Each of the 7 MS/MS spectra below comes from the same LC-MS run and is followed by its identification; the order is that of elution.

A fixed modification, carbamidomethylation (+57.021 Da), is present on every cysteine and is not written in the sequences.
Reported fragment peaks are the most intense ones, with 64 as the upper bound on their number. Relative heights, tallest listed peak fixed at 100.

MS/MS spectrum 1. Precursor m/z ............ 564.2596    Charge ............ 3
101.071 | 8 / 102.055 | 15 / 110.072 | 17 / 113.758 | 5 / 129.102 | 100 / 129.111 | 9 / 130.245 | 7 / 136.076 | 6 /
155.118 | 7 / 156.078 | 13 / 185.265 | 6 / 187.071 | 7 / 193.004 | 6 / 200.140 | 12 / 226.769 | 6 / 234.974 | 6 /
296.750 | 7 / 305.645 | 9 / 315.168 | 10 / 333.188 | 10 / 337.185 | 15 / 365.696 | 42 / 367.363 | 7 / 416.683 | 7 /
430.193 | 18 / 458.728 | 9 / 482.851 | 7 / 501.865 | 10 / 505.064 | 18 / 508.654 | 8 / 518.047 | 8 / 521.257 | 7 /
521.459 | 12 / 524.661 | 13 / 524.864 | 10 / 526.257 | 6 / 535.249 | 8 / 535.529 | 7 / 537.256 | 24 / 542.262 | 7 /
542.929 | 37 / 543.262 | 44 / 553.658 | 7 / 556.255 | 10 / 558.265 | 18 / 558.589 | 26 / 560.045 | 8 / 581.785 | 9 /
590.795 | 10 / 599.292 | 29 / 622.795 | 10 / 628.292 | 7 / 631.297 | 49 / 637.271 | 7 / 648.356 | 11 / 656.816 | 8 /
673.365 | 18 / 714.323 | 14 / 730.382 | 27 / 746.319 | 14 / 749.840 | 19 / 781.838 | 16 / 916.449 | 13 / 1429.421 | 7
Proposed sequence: KADDPTM(ox)GEGPDKARS [0.99]
PTMs: oxidation on M7; Theoretical neutral mass: 1689.7628 Da; Matched intensity: 46%
Annotation:
101.071 | 8 unknown / 102.055 | 15 immonium E / 110.072 | 17 unknown / 113.758 | 5 unknown / 129.102 | 100 unknown / 129.111 | 9 unknown / 130.245 | 7 unknown / 136.076 | 6 unknown /
155.118 | 7 unknown / 156.078 | 13 unknown / 185.265 | 6 unknown / 187.071 | 7 unknown / 193.004 | 6 unknown / 200.140 | 12 b2 / 226.769 | 6 unknown / 234.974 | 6 unknown /
296.750 | 7 unknown / 305.645 | 9 b6-H2O(2+) / 315.168 | 10 b3 / 333.188 | 10 y3 / 337.185 | 15 y6(2+) / 365.696 | 42 y7(2+) / 367.363 | 7 unknown / 416.683 | 7 b8(2+) /
430.193 | 18 b4 / 458.728 | 9 y9(2+) / 482.851 | 7 unknown / 501.865 | 10 unknown / 505.064 | 18 unknown / 508.654 | 8 unknown / 518.047 | 8 unknown / 521.257 | 7 unknown /
521.459 | 12 unknown / 524.661 | 13 unknown / 524.864 | 10 unknown / 526.257 | 6 unknown / 535.249 | 8 unknown / 535.529 | 7 unknown / 537.256 | 24 unknown / 542.262 | 7 unknown /
542.929 | 37 parent-CH4SO(3+) / 543.262 | 44 parent-CH4SO(3+) isotope / 553.658 | 7 unknown / 556.255 | 10 unknown / 558.265 | 18 unknown / 558.589 | 26 parent-NH3(3+) / 560.045 | 8 unknown / 581.785 | 9 unknown /
590.795 | 10 unknown / 599.292 | 29 unknown / 622.795 | 10 unknown / 628.292 | 7 b6 / 631.297 | 49 y12(2+) / 637.271 | 7 unknown / 648.356 | 11 unknown / 656.816 | 8 unknown /
673.365 | 18 y6 / 714.323 | 14 y14-CH4SO(2+) / 730.382 | 27 y7 / 746.319 | 14 y14(2+) / 749.840 | 19 y15-CH4SO(2+) / 781.838 | 16 y15(2+) / 916.449 | 13 y9 / 1429.421 | 7 unknown

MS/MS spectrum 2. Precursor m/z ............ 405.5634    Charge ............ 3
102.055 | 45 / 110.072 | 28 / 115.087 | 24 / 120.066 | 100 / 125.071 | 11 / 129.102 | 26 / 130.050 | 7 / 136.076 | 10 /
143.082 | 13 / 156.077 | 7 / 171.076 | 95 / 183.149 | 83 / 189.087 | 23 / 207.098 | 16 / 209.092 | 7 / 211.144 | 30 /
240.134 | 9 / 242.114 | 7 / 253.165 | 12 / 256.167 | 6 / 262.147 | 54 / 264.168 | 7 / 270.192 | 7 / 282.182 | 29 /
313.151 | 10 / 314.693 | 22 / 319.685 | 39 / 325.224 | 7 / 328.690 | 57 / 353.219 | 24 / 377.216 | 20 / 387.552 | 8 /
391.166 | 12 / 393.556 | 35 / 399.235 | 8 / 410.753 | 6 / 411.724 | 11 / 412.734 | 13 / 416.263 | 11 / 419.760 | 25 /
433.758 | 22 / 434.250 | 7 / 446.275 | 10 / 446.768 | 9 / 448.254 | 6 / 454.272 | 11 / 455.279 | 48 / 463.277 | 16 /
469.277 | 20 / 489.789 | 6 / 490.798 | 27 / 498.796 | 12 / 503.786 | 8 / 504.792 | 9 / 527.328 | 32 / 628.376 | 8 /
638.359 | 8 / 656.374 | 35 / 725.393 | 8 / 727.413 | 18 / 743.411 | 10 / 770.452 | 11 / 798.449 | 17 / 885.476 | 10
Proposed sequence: IREKEPIAAST [0.99]
PTMs: none; Theoretical neutral mass: 1213.6667 Da; Matched intensity: 40%
Annotation:
102.055 | 45 y1-H2O / 110.072 | 28 unknown / 115.087 | 24 unknown / 120.066 | 100 y1 / 125.071 | 11 unknown / 129.102 | 26 unknown / 130.050 | 7 unknown / 136.076 | 10 unknown /
143.082 | 13 unknown / 156.077 | 7 unknown / 171.076 | 95 unknown / 183.149 | 83 unknown / 189.087 | 23 y2-H2O / 207.098 | 16 y2 / 209.092 | 7 unknown / 211.144 | 30 unknown /
240.134 | 9 unknown / 242.114 | 7 unknown / 253.165 | 12 b2-NH3 / 256.167 | 6 int. IAA / 262.147 | 54 unknown / 264.168 | 7 b4(2+) / 270.192 | 7 b2 / 282.182 | 29 int. PIA /
313.151 | 10 unknown / 314.693 | 22 unknown / 319.685 | 39 b5-H2O(2+) / 325.224 | 7 unknown / 328.690 | 57 b5(2+) / 353.219 | 24 int. PIAA / 377.216 | 20 b6(2+) / 387.552 | 8 unknown /
391.166 | 12 unknown / 393.556 | 35 unknown / 399.235 | 8 b3 / 410.753 | 6 unknown / 411.724 | 11 unknown / 412.734 | 13 unknown / 416.263 | 11 unknown / 419.760 | 25 unknown /
433.758 | 22 b7(2+) / 434.250 | 7 unknown / 446.275 | 10 unknown / 446.768 | 9 unknown / 448.254 | 6 unknown / 454.272 | 11 unknown / 455.279 | 48 unknown / 463.277 | 16 unknown /
469.277 | 20 b8(2+) / 489.789 | 6 unknown / 490.798 | 27 unknown / 498.796 | 12 unknown / 503.786 | 8 unknown / 504.792 | 9 b9(2+) / 527.328 | 32 b4 / 628.376 | 8 a5 /
638.359 | 8 b5-H2O / 656.374 | 35 b5 / 725.393 | 8 unknown / 727.413 | 18 unknown / 743.411 | 10 unknown / 770.452 | 11 unknown / 798.449 | 17 unknown / 885.476 | 10 unknown

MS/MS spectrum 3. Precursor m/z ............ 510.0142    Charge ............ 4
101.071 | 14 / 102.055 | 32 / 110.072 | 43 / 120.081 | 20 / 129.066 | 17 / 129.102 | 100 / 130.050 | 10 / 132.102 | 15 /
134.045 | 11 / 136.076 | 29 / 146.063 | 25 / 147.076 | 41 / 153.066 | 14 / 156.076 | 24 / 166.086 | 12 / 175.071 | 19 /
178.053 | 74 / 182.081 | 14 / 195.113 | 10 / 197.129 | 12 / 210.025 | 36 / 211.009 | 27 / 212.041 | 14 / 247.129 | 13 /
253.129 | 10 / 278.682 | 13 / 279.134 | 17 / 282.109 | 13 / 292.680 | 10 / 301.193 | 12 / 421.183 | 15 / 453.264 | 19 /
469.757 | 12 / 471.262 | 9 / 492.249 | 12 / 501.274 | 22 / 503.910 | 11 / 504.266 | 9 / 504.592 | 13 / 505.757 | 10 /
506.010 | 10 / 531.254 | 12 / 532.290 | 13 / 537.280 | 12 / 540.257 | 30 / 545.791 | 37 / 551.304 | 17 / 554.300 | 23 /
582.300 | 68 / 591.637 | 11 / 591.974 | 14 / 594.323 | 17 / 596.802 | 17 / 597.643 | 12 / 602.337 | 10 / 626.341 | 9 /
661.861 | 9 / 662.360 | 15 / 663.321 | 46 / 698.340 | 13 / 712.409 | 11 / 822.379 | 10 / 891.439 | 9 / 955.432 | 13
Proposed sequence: RGKELQPGSHIQSDKEID [0.90]
PTMs: none; Theoretical neutral mass: 2036.0287 Da; Matched intensity: 22%
Annotation:
101.071 | 14 immonium Q / 102.055 | 32 immonium E / 110.072 | 43 immonium H / 120.081 | 20 unknown / 129.066 | 17 unknown / 129.102 | 100 unknown / 130.050 | 10 unknown / 132.102 | 15 unknown /
134.045 | 11 y1 / 136.076 | 29 unknown / 146.063 | 25 unknown / 147.076 | 41 unknown / 153.066 | 14 unknown / 156.076 | 24 unknown / 166.086 | 12 unknown / 175.071 | 19 unknown /
178.053 | 74 unknown / 182.081 | 14 unknown / 195.113 | 10 unknown / 197.129 | 12 unknown / 210.025 | 36 unknown / 211.009 | 27 unknown / 212.041 | 14 unknown / 247.129 | 13 y2 /
253.129 | 10 unknown / 278.682 | 13 unknown / 279.134 | 17 unknown / 282.109 | 13 unknown / 292.680 | 10 b5(2+) / 301.193 | 12 unknown / 421.183 | 15 unknown / 453.264 | 19 unknown /
469.757 | 12 unknown / 471.262 | 9 unknown / 492.249 | 12 unknown / 501.274 | 22 unknown / 503.910 | 11 unknown / 504.266 | 9 y4 / 504.592 | 13 unknown / 505.757 | 10 parent-NH3(4+) /
506.010 | 10 parent-NH3(4+) isotope / 531.254 | 12 unknown / 532.290 | 13 unknown / 537.280 | 12 b10-NH3(2+) / 540.257 | 30 unknown / 545.791 | 37 b10(2+) / 551.304 | 17 unknown / 554.300 | 23 unknown /
582.300 | 68 unknown / 591.637 | 11 unknown / 591.974 | 14 unknown / 594.323 | 17 unknown / 596.802 | 17 unknown / 597.643 | 12 b16(3+) / 602.337 | 10 b11(2+) / 626.341 | 9 unknown /
661.861 | 9 unknown / 662.360 | 15 unknown / 663.321 | 46 y12(2+) / 698.340 | 13 unknown / 712.409 | 11 b6 / 822.379 | 10 unknown / 891.439 | 9 unknown / 955.432 | 13 unknown

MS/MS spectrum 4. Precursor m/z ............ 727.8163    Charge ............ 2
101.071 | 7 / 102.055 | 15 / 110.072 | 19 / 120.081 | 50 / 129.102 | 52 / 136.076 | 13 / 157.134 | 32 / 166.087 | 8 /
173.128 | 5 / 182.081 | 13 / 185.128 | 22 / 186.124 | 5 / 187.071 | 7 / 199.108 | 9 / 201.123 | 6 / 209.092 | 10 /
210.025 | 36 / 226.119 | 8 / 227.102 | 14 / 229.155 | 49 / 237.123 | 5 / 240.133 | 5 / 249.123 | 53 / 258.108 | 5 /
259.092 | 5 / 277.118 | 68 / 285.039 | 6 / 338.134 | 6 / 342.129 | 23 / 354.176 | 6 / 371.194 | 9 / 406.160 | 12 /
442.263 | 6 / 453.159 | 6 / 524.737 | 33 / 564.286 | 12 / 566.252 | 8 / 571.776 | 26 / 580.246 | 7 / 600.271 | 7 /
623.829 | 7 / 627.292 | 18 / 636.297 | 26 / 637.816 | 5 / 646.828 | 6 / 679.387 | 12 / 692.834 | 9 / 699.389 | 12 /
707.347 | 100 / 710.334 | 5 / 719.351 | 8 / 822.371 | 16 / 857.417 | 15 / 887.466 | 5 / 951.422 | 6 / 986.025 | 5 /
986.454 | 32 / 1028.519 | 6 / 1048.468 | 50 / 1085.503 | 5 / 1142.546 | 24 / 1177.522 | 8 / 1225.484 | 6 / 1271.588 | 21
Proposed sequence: FEEPEDPSNRSF via the M+1 peak [0.99]
PTMs: none; Theoretical neutral mass: 1452.6157 Da; Matched intensity: 41%
Annotation:
101.071 | 7 unknown / 102.055 | 15 immonium E / 110.072 | 19 unknown / 120.081 | 50 immonium F / 129.102 | 52 unknown / 136.076 | 13 unknown / 157.134 | 32 unknown / 166.087 | 8 y1 /
173.128 | 5 unknown / 182.081 | 13 unknown / 185.128 | 22 unknown / 186.124 | 5 unknown / 187.071 | 7 unknown / 199.108 | 9 unknown / 201.123 | 6 unknown / 209.092 | 10 unknown /
210.025 | 36 unknown / 226.119 | 8 unknown / 227.102 | 14 unknown / 229.155 | 49 unknown / 237.123 | 5 unknown / 240.133 | 5 unknown / 249.123 | 53 a2 / 258.108 | 5 unknown /
259.092 | 5 unknown / 277.118 | 68 b2 / 285.039 | 6 unknown / 338.134 | 6 unknown / 342.129 | 23 int. PED / 354.176 | 6 y6(2+) / 371.194 | 9 unknown / 406.160 | 12 b3 /
442.263 | 6 unknown / 453.159 | 6 unknown / 524.737 | 33 y9(2+) / 564.286 | 12 unknown / 566.252 | 8 unknown / 571.776 | 26 unknown / 580.246 | 7 unknown / 600.271 | 7 unknown /
623.829 | 7 unknown / 627.292 | 18 unknown / 636.297 | 26 unknown / 637.816 | 5 unknown / 646.828 | 6 unknown / 679.387 | 12 unknown / 692.834 | 9 unknown / 699.389 | 12 unknown /
707.347 | 100 y6 / 710.334 | 5 unknown / 719.351 | 8 unknown / 822.371 | 16 y7 / 857.417 | 15 unknown / 887.466 | 5 unknown / 951.422 | 6 y8 / 986.025 | 5 unknown /
986.454 | 32 unknown / 1028.519 | 6 unknown / 1048.468 | 50 y9 / 1085.503 | 5 unknown / 1142.546 | 24 unknown / 1177.522 | 8 y10 / 1225.484 | 6 unknown / 1271.588 | 21 unknown

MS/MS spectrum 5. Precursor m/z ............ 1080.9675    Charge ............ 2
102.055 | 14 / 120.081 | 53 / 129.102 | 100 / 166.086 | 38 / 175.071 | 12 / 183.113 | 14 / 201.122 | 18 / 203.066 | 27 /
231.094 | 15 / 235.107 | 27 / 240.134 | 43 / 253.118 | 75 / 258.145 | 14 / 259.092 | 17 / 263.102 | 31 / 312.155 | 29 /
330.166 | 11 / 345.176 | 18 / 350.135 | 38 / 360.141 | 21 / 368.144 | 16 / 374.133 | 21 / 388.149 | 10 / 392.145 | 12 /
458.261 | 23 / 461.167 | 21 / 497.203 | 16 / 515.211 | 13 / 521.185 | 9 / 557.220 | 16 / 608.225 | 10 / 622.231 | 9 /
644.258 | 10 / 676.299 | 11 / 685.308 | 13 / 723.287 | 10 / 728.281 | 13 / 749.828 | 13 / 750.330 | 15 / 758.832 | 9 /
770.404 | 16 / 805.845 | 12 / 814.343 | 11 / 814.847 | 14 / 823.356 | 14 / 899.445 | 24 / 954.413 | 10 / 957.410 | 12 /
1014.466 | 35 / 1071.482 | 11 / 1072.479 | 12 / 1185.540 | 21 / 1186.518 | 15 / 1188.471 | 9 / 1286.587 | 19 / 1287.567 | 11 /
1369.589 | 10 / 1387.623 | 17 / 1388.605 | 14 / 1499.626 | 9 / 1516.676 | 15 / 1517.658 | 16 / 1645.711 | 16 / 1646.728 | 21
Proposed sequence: ISEKPSQEDGNTTEEFDSF via the M+1 peak [0.99]
PTMs: none; Theoretical neutral mass: 2158.9179 Da; Matched intensity: 76%
Annotation:
102.055 | 14 immonium E / 120.081 | 53 immonium F / 129.102 | 100 unknown / 166.086 | 38 y1 / 175.071 | 12 int. DS-CO / 183.113 | 14 b2-H2O / 201.122 | 18 b2 / 203.066 | 27 int. DS /
231.094 | 15 unknown / 235.107 | 27 y2-H2O / 240.134 | 43 int. EK-H2O / 253.118 | 75 y2 / 258.145 | 14 int. EK / 259.092 | 17 int. EE / 263.102 | 31 int. FD / 312.155 | 29 b3-H2O /
330.166 | 11 b3 / 345.176 | 18 int. SEK / 350.135 | 38 y3-H2O / 360.141 | 21 int. TEE / 368.144 | 16 y3 / 374.133 | 21 int. EFD-H2O / 388.149 | 10 unknown / 392.145 | 12 int. EFD /
458.261 | 23 b4 / 461.167 | 21 unknown / 497.203 | 16 y4-H2O / 515.211 | 13 y4 / 521.185 | 9 int. EEFD / 557.220 | 16 int. PSQED / 608.225 | 10 unknown / 622.231 | 9 unknown /
644.258 | 10 y5 / 676.299 | 11 unknown / 685.308 | 13 b13-H2O(2+) / 723.287 | 10 unknown / 728.281 | 13 unknown / 749.828 | 13 b14-H2O(2+) / 750.330 | 15 b14-NH3(2+) / 758.832 | 9 b14(2+) /
770.404 | 16 b7 / 805.845 | 12 unknown / 814.343 | 11 b15-H2O(2+) / 814.847 | 14 b15-NH3(2+) / 823.356 | 14 b15(2+) / 899.445 | 24 b8 / 954.413 | 10 b17(2+) / 957.410 | 12 unknown /
1014.466 | 35 b9 / 1071.482 | 11 b10 / 1072.479 | 12 b10 isotope / 1185.540 | 21 b11 / 1186.518 | 15 unknown / 1188.471 | 9 unknown / 1286.587 | 19 b12 / 1287.567 | 11 unknown /
1369.589 | 10 unknown / 1387.623 | 17 b13 / 1388.605 | 14 unknown / 1499.626 | 9 b14-NH3 / 1516.676 | 15 b14 / 1517.658 | 16 unknown / 1645.711 | 16 b15 / 1646.728 | 21 b15 isotope

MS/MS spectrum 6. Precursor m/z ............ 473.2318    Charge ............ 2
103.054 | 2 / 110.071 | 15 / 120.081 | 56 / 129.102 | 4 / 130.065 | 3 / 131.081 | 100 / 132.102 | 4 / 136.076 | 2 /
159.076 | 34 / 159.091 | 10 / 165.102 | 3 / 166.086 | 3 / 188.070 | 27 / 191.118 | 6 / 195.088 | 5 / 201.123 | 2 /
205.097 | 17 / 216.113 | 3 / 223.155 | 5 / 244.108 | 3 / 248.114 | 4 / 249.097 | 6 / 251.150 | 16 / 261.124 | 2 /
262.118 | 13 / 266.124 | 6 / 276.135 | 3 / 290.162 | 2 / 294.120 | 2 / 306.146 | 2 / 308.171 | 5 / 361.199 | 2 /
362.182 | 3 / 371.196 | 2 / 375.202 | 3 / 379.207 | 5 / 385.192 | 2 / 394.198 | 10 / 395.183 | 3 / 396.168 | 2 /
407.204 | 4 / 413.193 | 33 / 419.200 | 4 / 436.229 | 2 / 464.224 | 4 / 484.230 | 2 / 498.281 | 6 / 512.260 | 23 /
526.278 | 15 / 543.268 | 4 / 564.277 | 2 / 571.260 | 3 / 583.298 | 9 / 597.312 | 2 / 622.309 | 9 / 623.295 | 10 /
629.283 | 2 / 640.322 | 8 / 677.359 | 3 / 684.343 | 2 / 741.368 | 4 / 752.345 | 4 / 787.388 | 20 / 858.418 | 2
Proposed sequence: SAFQHLGW [0.99]
PTMs: none; Theoretical neutral mass: 944.4505 Da; Matched intensity: 76%
Annotation:
103.054 | 2 unknown / 110.071 | 15 immonium H / 120.081 | 56 immonium F / 129.102 | 4 unknown / 130.065 | 3 unknown / 131.081 | 100 a2 / 132.102 | 4 unknown / 136.076 | 2 unknown /
159.076 | 34 b2 / 159.091 | 10 immonium W / 165.102 | 3 unknown / 166.086 | 3 unknown / 188.070 | 27 unknown / 191.118 | 6 unknown / 195.088 | 5 unknown / 201.123 | 2 unknown /
205.097 | 17 y1 / 216.113 | 3 unknown / 223.155 | 5 int. HL-CO / 244.108 | 3 y2-H2O / 248.114 | 4 unknown / 249.097 | 6 unknown / 251.150 | 16 int. HL / 261.124 | 2 unknown /
262.118 | 13 y2 / 266.124 | 6 int. QH / 276.135 | 3 int. FQ / 290.162 | 2 unknown / 294.120 | 2 unknown / 306.146 | 2 b3 / 308.171 | 5 int. HLG / 361.199 | 2 unknown /
362.182 | 3 b7-H2O(2+) / 371.196 | 2 unknown / 375.202 | 3 y3 / 379.207 | 5 int. QHL / 385.192 | 2 unknown / 394.198 | 10 y6(2+) / 395.183 | 3 unknown / 396.168 | 2 unknown /
407.204 | 4 unknown / 413.193 | 33 int. FQH / 419.200 | 4 unknown / 436.229 | 2 int. QHLG / 464.224 | 4 parent-H2O(2+) / 484.230 | 2 int. AFQH / 498.281 | 6 unknown / 512.260 | 23 y4 /
526.278 | 15 int. FQHL / 543.268 | 4 a5 / 564.277 | 2 unknown / 571.260 | 3 b5 / 583.298 | 9 unknown / 597.312 | 2 unknown / 622.309 | 9 unknown / 623.295 | 10 y5-NH3 /
629.283 | 2 unknown / 640.322 | 8 y5 / 677.359 | 3 unknown / 684.343 | 2 b6 / 741.368 | 4 b7 / 752.345 | 4 unknown / 787.388 | 20 y6 / 858.418 | 2 y7

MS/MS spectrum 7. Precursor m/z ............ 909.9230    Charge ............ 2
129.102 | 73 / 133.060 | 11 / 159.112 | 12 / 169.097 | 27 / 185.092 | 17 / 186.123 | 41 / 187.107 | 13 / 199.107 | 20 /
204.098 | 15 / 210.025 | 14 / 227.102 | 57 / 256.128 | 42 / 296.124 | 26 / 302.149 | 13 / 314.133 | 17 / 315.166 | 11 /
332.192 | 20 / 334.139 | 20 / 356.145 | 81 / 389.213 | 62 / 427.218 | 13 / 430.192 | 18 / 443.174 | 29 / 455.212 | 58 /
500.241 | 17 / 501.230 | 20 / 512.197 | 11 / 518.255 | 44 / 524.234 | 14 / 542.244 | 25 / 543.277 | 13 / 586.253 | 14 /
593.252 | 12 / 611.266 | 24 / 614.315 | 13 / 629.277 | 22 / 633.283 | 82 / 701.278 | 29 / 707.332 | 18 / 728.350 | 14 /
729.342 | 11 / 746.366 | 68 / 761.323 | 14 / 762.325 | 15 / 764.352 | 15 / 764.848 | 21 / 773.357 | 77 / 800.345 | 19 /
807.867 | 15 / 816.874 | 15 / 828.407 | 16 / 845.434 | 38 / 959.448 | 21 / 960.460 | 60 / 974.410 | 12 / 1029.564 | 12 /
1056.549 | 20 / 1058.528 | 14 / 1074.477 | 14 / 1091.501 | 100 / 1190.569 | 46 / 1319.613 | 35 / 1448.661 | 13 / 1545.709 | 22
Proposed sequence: VSSPEEVMDVIDEGKAN [0.99]
PTMs: none; Theoretical neutral mass: 1817.8353 Da; Matched intensity: 79%
Annotation:
129.102 | 73 unknown / 133.060 | 11 y1 / 159.112 | 12 a2 / 169.097 | 27 b2-H2O / 185.092 | 17 int. SP / 186.123 | 41 int. GK / 187.107 | 13 b2 / 199.107 | 20 int. PE-CO /
204.098 | 15 y2 / 210.025 | 14 unknown / 227.102 | 57 int. PE / 256.128 | 42 b3-H2O / 296.124 | 26 int. SPE-H2O / 302.149 | 13 unknown / 314.133 | 17 int. SPE / 315.166 | 11 y3-NH3 /
332.192 | 20 y3 / 334.139 | 20 unknown / 356.145 | 81 int. PEE / 389.213 | 62 y4 / 427.218 | 13 unknown / 430.192 | 18 int. DEGK / 443.174 | 29 int. SPEE / 455.212 | 58 int. PEEV /
500.241 | 17 unknown / 501.230 | 20 y5-NH3 / 512.197 | 11 unknown / 518.255 | 44 y5 / 524.234 | 14 unknown / 542.244 | 25 unknown / 543.277 | 13 unknown / 586.253 | 14 int. PEEVM /
593.252 | 12 unknown / 611.266 | 24 b6-H2O / 614.315 | 13 unknown / 629.277 | 22 b6 / 633.283 | 82 y6 / 701.278 | 29 int. PEEVMD / 707.332 | 18 unknown / 728.350 | 14 b7 /
729.342 | 11 y7-NH3 / 746.366 | 68 y7 / 761.323 | 14 unknown / 762.325 | 15 unknown / 764.352 | 15 y14-H2O(2+) / 764.848 | 21 y14-NH3(2+) / 773.357 | 77 y14(2+) / 800.345 | 19 unknown /
807.867 | 15 y15-H2O(2+) / 816.874 | 15 y15(2+) / 828.407 | 16 y8-NH3 / 845.434 | 38 y8 / 959.448 | 21 unknown / 960.460 | 60 y9 / 974.410 | 12 b9 / 1029.564 | 12 unknown /
1056.549 | 20 unknown / 1058.528 | 14 unknown / 1074.477 | 14 y10-NH3 / 1091.501 | 100 y10 / 1190.569 | 46 y11 / 1319.613 | 35 y12 / 1448.661 | 13 y13 / 1545.709 | 22 y14

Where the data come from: Organism: Homo sapiens. Conditions of this sample: material: prefrontal cortex, sarkosyl-insoluble filament extract; clinical group: FTLD-TDP type C; extract: sarkosyl-insoluble, chymotrypsin digest; fraction: 1. The peptides result from digestion with chymotrypsin. Precursors were fragmented using HCD; instrument: Q Exactive Plus.